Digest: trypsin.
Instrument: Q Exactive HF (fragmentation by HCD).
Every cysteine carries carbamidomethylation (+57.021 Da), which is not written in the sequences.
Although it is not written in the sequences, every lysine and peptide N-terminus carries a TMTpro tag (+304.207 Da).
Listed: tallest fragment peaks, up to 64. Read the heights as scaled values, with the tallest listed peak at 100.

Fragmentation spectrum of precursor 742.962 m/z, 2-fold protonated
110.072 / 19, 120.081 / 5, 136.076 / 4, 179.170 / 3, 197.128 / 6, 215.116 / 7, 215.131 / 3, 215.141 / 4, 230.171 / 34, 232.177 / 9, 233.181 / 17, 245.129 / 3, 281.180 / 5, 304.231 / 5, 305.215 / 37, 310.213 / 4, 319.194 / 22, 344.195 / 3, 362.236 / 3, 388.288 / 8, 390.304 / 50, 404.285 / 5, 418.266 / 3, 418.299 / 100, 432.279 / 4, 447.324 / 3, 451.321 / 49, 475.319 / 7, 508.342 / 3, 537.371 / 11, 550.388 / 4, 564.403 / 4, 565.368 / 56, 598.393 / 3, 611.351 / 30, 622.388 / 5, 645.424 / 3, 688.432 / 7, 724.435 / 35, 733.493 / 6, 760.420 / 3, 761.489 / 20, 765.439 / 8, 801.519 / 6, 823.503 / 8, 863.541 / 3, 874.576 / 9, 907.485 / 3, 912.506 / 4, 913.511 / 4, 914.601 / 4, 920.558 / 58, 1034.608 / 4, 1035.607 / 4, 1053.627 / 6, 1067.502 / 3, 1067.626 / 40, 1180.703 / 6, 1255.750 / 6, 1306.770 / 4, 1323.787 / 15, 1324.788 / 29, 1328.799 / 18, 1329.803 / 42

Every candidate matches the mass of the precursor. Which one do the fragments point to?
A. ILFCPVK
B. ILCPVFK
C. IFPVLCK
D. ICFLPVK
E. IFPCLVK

Result: C, IFPVLCK.

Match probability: 99%
Ions assigned:
m/z 120.081: immonium F
m/z 197.128: internal PV
m/z 245.129: internal FP
m/z 305.215: cleaved tag
m/z 310.213: internal PVL
m/z 344.195: internal FPV
m/z 390.304: a1
m/z 418.299: b1
m/z 451.321: y1
m/z 537.371: a2
m/z 565.368: b2
m/z 611.351: y2
m/z 724.435: y3
m/z 733.493: a4
m/z 761.489: b4
m/z 823.503: y4
m/z 874.576: b5
m/z 920.558: y5
m/z 1034.608: b6
m/z 1035.607: b6 isotope
m/z 1067.626: y6